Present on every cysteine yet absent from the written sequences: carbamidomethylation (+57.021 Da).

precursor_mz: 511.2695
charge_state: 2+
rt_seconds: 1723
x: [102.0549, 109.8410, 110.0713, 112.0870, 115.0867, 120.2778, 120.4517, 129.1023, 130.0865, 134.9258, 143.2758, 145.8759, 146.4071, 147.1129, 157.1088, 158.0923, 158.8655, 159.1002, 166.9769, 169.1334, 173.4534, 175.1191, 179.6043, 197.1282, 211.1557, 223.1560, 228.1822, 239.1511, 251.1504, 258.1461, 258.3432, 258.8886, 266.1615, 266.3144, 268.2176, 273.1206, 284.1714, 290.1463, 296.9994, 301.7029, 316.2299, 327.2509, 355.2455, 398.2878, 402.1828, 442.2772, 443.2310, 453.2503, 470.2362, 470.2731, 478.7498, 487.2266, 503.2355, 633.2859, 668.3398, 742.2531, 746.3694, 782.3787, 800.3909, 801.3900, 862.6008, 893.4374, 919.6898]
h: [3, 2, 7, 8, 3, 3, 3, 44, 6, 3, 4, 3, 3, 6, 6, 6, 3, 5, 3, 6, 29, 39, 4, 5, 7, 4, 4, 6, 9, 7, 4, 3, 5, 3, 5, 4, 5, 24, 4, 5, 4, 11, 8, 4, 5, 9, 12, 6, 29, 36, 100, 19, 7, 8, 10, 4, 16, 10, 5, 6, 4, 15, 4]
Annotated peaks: y_1 at 147.1129; y_5 at 633.2859; y_7 at 893.4374; b_6 at 746.3694; y_1-H2O at 129.1023; y_1-NH3 at 130.0865; y_2-H2O at 258.1461; immonium E at 102.0549
First choice: KFINNEEK, probability 90%
Modifications: none
Calculated mass: 1020.5240 Da
Error: +0.4 ppm
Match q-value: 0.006
From protein: Ser/Thr phosphatase family protein (HMPREF0397_1872, D5RF87)
Taxon: Fusobacterium nucleatum

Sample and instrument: This sample is of Fusobacterium nucleatum subsp. nucleatum ATCC 23726 origin. The study maps transcript 5' and 3' ends in Fusobacterium nucleatum and characterises FoxJ, a sigma E-dependent small RNA. Proteomics compared cells overexpressing FoxJ from a plasmid with empty-plasmid controls, by analysis of an excised SDS gel band and by label-free total proteome analysis. Sample conditions: strain: ATCC 23726; material: cells; genome: NZ_CP028109.1. Peptides were generated by digestion with trypsin. Setup: Orbitrap Fusion, HCD.